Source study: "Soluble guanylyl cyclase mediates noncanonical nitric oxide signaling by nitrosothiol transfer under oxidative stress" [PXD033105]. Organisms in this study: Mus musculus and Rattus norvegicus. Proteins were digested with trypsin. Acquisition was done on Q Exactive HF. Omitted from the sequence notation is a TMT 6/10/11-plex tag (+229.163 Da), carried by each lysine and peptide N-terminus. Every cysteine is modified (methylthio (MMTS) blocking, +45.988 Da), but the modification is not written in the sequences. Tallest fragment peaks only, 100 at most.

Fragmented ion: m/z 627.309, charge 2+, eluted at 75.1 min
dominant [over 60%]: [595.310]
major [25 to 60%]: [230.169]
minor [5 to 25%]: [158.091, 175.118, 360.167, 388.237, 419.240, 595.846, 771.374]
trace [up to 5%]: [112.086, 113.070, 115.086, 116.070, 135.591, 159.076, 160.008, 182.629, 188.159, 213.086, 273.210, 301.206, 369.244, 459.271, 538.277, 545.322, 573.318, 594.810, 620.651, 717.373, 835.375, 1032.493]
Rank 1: ASANM(ox)DLMR
Conf.: confident, 99%
Modified residues: oxidation on M5
Intensity explained: 82%
Backbone bonds with an ion: 6 of 8
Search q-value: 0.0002
Residues the ladder does not order: M5-D6, L7-M8
Peak identities: 112.09 (immonium R-NH3) | 158.09 (y1-NH3) | 175.12 (y1) | 230.17 (cleaved tag) | 273.21 (a1) | 301.21 (b1) | 388.24 (b2) | 419.24 (y3) | 459.27 (b3) | 545.32 (a4) | 573.32 (b4) | 595.31 (parent-CH4SO++) | 771.37 (b6-CH4SO) | 835.38 (b6)